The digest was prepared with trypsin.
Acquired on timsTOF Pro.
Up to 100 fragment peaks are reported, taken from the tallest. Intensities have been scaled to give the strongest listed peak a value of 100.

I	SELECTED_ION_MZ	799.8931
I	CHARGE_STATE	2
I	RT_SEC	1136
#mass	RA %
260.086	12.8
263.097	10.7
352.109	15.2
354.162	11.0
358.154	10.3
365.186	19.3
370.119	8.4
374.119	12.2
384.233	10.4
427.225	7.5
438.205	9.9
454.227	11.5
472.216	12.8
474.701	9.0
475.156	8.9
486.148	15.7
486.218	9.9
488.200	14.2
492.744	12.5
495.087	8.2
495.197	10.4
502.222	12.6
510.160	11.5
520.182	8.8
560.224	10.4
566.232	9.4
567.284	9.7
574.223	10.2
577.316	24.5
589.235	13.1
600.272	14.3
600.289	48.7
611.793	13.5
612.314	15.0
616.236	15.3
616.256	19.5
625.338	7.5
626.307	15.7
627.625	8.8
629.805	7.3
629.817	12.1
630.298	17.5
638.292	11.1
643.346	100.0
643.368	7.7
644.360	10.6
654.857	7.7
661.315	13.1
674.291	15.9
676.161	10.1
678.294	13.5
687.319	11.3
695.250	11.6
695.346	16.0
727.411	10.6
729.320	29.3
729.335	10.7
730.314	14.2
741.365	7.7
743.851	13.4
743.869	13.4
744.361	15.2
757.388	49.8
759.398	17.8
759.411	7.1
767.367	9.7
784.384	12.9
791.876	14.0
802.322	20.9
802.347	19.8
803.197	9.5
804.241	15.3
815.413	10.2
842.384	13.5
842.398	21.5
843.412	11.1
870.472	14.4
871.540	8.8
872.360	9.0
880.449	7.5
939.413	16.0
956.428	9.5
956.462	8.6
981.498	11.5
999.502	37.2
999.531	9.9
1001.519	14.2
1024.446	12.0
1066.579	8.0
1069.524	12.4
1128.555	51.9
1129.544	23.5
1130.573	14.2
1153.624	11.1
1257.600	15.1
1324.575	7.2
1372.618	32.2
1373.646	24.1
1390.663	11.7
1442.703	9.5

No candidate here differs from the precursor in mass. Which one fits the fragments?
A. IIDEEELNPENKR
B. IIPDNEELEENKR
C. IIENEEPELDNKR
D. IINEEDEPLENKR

Best fit: A
For the b and y ions, the match counts are 11 for A, 2 for B, 2 for C and 3 for D.

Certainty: confident, 99%
Ions assigned:
internal DEE 374.119
y7-17^2+ 427.225
internal ELNP 454.227
internal EELN 486.218
b5 600.289
y5-18 625.338
y5 643.346
y11-17^2+ 678.294
b6 729.335
y6 757.388
b7 842.398
y7 870.472
b8-17 939.413
b8 956.462
y8-18 981.498
y8 999.531
y9 1128.555
y10 1257.600
y11 1372.618